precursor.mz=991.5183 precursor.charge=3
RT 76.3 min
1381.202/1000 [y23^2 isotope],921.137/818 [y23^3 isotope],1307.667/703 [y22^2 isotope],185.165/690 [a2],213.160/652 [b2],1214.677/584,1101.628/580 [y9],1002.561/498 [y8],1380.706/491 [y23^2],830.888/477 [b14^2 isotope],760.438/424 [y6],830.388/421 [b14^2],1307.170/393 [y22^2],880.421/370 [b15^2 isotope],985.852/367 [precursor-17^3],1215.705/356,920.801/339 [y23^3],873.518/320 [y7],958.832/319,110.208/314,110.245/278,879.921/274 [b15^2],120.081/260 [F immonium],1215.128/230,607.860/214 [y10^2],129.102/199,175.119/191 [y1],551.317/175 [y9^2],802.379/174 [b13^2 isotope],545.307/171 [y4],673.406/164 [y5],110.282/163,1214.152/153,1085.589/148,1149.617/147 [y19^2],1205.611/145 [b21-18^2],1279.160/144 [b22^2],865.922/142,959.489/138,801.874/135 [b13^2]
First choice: VLFGEEEEQRQQEGVIVELSKEQIR
Match confidence: 0.99
Could also be: none
Modified residues: none; Formula: C128H210N36O45; Monoisotopic mass: 2971.5251 Da; Precursor mass error: +2.7 ppm; Backbone bonds with an ion: 14 of 24; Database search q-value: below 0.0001; Neutral mass: 2971.533 Da

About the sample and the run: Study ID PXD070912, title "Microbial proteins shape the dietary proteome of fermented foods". Conditions of this sample: material: tempeh; extract: SDS lysate, S-Trap tryptic peptides. The enzyme used for digestion was trypsin. Instrument: Orbitrap Exploris 480 (fragmentation by HCD).